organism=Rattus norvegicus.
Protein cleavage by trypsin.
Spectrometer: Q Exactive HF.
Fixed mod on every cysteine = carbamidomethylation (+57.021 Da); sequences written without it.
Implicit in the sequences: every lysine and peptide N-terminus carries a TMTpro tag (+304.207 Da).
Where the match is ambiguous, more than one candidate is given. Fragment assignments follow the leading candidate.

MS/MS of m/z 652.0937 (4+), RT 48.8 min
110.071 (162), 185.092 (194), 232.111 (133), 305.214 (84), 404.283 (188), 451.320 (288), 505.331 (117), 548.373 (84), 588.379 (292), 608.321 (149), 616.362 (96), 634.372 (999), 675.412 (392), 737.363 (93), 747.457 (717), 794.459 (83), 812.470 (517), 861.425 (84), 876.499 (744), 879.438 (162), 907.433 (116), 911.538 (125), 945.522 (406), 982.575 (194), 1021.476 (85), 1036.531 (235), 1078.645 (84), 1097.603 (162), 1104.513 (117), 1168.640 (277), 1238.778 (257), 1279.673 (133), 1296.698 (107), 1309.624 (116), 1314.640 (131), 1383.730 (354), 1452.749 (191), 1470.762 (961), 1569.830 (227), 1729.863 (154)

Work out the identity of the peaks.
451.32 y1 +K, 588.38 y2 +H, 675.41 y3 +S, 812.47 y4 +H, 911.54 y5 +V, 982.58 y6 +A, 1097.60 y7 +N[+0.9840], 1168.64 y8 +A, 1296.70 y9 +Q, 1383.73 y10 +S, 1470.76 y11 +S, 1569.83 y12 +V, 1729.86 y13 +C, 404.28 b1 +V, 505.33 b2 +T, 634.37 b3 +E, 747.46 b4 +L, 876.50 b5 +E, 1036.53 b6 +C, 794.46 y4-H2O, 1279.67 y9-NH3, 1452.75 y11-H2O, 616.36 b3-H2O, 110.07 imm(H), 305.21 whole tag

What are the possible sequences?
VTELECVSSQAN[+0.9840]AVHSHK
How sure: high, 99%
Other candidates: none

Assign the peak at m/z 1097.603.
mz=1097.603; ion=y7; description=the last 7 residues (NAVHSHK), charge 1+

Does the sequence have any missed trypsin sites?
Missed cleavages: none.

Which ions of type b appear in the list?
b1, b2, b3, b4, b5 and b6.

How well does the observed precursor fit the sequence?
Calculated m/z 652.0939 implies an error of -0.2 ppm.